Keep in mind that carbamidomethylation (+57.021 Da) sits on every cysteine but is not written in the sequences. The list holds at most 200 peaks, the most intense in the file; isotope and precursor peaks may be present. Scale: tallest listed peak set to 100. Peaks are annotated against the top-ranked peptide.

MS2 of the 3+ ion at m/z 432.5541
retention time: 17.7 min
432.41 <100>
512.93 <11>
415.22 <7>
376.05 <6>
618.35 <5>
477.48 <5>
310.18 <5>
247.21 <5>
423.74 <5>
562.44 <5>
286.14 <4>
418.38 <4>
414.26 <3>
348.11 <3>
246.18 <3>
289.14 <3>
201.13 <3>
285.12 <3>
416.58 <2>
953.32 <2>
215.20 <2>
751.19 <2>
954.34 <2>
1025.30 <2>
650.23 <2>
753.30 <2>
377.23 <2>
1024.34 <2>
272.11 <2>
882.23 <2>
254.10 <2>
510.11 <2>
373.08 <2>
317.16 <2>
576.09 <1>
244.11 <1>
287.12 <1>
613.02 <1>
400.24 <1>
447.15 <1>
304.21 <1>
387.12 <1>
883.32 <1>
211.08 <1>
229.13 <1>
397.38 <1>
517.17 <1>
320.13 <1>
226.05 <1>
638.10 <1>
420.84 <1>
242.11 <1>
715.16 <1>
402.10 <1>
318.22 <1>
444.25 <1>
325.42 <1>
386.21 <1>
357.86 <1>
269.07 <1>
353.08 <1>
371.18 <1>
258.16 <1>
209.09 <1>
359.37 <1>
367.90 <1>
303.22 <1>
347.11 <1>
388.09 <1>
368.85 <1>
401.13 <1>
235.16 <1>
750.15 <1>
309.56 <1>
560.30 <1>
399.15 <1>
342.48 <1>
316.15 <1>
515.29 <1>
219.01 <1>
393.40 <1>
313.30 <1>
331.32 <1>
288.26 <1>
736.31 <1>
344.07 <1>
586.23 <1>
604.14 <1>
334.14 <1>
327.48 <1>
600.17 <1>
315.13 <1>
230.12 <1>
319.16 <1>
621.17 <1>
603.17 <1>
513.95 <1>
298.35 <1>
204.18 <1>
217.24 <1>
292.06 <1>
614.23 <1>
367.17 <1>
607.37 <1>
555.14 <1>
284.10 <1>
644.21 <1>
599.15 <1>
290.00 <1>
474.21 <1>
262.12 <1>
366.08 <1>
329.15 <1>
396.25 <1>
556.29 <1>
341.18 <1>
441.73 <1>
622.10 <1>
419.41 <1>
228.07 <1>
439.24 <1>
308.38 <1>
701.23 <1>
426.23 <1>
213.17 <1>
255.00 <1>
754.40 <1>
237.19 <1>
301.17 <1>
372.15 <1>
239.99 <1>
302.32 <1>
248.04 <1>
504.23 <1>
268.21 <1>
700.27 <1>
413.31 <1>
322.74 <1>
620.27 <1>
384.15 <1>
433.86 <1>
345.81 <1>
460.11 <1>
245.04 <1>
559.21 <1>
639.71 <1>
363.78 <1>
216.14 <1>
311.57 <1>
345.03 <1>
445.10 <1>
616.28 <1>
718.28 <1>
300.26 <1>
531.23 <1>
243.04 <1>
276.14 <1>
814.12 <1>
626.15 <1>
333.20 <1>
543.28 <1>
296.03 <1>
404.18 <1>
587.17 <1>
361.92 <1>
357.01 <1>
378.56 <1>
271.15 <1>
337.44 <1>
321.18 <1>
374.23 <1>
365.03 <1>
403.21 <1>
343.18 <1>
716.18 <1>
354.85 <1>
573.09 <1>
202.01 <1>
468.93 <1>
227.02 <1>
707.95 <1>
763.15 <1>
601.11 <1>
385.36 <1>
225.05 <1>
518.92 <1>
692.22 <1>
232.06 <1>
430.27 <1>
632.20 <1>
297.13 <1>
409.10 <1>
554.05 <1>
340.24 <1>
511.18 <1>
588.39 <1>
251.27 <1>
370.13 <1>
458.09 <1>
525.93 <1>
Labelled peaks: y2 +YK (310.18); y3 +E (439.24); y4 +A (510.11); y6 +DK (753.30); y8 +AE (953.32); y8 2+ (477.48); y9 2+ +A (512.93); y10 2+ +V (562.44); y11 2+ +T (613.02); b4 (343.18); b5 +A (414.26); b6 +E (543.28); a3 (244.11); y4 isotope (511.18); y6 isotope (754.40); y8 isotope (954.34)
Match: ATVAAEDKAEYK
Confidence in the match: 0.99
Calculated mass: 1294.6405 Da | Share of listed intensity explained: 13% | Cleavages seen: 9 of 11 | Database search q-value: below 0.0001 | From protein: UvrABC system protein B (uvrB, P37954) | Protein positions: 598-609 | Taxon: Bacillus subtilis | Neutral mass: 1294.640 Da | Order not fixed by the main ion series: D7-K8, Y11-K12

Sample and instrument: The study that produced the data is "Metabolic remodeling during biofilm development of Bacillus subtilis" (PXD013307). The biological material was derived from Bacillus subtilis subsp. subtilis NCIB 3610 = ATCC 6051 = DSM 10. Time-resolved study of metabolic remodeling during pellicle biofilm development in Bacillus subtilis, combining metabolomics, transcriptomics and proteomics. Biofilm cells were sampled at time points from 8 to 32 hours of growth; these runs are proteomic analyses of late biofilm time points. Sample conditions: strain: NCIB 3610; material: pellicle biofilm cells; time: 32 h. The sample was digested using trypsin. MS2 fragmentation method: HCD. Low-resolution MS/MS; allow 0.5 m/z on fragment masses.